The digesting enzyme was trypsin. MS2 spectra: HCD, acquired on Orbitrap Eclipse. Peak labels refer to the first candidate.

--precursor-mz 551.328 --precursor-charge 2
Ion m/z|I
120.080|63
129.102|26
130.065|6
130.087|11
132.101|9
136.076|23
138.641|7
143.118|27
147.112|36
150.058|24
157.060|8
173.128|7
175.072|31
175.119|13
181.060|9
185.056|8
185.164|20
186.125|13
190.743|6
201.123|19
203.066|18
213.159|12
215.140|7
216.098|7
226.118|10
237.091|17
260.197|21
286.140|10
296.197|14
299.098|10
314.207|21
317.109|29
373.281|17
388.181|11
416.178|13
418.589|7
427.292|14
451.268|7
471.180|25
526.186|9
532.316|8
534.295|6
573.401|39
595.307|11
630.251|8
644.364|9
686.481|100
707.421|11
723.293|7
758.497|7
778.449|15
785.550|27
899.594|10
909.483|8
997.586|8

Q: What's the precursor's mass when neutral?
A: M = (m/z − 1.00728) × 2 = 1100.641 Da.

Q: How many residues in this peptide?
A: A total of 10 residues.

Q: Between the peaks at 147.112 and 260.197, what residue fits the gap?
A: Gap: 113.085 | Match: leucine or isoleucine (L/I) | Residue mass: 113.084

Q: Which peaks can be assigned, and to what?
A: 147.112 = y1, 260.197 = y2, 373.281 = y3, 573.401 = y5, 686.481 = y6, 785.550 = y7, 899.594 = y8, 203.066 = b2, 317.109 = b3, 416.178 = b4, 129.102 = y1-H2O, 130.087 = y1-NH3, 185.056 = b2-H2O, 299.098 = b3-H2O, 175.072 = a2, 388.181 = a4, 173.128 = internal LS-CO, 185.164 = internal VL-CO, 201.123 = internal LS, 213.159 = internal VL, 296.197 = internal LSI-H2O, 314.207 = internal LSI, 427.292 = internal LSII

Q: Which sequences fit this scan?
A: DSNVLSIIIK (0.99)

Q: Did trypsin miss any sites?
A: Zero.

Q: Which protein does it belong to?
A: Translation initiation factor IF-2, mitochondrial (Mtif2, A0A061IMM1), residues 519 to 528; number of other genes with the same peptide: 1.

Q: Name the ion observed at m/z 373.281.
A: For m/z 373.281, the assignment is y3: the last 3 residues (IIK), charge 1+.